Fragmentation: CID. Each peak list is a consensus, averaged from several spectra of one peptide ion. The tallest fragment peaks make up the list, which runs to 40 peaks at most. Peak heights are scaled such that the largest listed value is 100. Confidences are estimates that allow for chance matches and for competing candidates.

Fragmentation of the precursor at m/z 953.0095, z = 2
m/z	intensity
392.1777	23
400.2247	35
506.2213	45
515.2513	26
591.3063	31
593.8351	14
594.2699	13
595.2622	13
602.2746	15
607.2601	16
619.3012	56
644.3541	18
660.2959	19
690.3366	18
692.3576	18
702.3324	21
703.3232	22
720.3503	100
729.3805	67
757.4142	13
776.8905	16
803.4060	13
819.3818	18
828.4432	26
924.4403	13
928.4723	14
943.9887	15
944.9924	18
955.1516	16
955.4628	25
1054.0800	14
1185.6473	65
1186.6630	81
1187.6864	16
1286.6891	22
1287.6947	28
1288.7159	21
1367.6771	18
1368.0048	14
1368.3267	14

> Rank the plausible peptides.
YDINITPLFVTIDPQR
Probability correct: 99%

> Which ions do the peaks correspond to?
400.2247 (y3); 515.2513 (y4); 729.3805 (y6); 828.4432 (y7); 1185.6473 (y10); 1286.6891 (y11); 757.4142 (y13++); 392.1777 (b3); 506.2213 (b4); 619.3012 (b5); 720.3503 (b6); 602.2746 (b5-NH3); 702.3324 (b6-H2O); 703.3232 (b6-NH3); 591.3063 (a5); 692.3576 (a6); 943.9887 (p-H2O++); 1186.6630 (y10 13C); 1287.6947 (y11 13C); 1288.7159 (y11 13C2)

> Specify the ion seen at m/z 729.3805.
Ion: y6. m/z: 729.3805. Corresponds to the last 6 residues (TIDPQR), charge 1+.

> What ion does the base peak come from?
The signal at m/z 720.3503 corresponds to b6, namely the first 6 residues (YDINIT), charge 1+.